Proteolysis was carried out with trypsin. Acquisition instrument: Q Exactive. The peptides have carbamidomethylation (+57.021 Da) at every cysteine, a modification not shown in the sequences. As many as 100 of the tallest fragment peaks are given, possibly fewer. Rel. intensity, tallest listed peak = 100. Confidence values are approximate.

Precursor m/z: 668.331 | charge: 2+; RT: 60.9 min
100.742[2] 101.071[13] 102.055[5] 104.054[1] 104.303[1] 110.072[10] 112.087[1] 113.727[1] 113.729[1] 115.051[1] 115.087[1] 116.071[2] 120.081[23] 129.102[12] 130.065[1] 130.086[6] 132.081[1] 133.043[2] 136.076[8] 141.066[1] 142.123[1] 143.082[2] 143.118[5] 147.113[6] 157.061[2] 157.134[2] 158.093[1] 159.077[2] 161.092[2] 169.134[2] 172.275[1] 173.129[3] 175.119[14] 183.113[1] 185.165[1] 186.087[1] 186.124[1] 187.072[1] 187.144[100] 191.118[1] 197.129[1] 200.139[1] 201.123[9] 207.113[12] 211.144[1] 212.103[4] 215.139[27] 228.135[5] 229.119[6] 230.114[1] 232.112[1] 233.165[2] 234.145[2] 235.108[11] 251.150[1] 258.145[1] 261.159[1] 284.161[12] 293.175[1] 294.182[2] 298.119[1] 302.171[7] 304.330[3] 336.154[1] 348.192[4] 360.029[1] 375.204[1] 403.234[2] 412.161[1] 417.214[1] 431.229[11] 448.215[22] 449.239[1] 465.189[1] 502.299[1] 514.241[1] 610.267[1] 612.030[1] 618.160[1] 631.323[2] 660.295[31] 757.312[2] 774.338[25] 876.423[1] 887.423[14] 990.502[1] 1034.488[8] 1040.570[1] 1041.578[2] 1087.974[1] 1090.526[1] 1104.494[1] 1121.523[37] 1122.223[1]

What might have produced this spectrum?
TISFINPDGSER
Match confidence: 0.99

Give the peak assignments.
102.055 is immonium E; 112.087 is immonium R-NH3; 120.081 is immonium F; 158.093 is y1-NH3; 173.129 is IS-CO internal; 175.119 is y1; 183.113 is IS-H2O internal; 187.144 is a2; 197.129 is b2-H2O; 200.139 is IN-CO internal; 201.123 is IS internal; 207.113 is SF-CO internal; 212.103 is NP internal; 215.139 is b2; 228.135 is IN internal; 233.165 is FI-CO internal; 235.108 is SF internal; 261.159 is FI internal; 284.161 is b3-H2O; 302.171 is b3; 348.192 is ISF internal; 375.204 is FIN internal; 431.229 is b4-H2O; 448.215 is y4; 449.239 is b4; 660.295 is y6; 757.312 is y7-NH3; 774.338 is y7; 887.423 is y8; 1034.488 is y9; 1104.494 is y10-NH3; 1121.523 is y10

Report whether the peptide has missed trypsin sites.
None.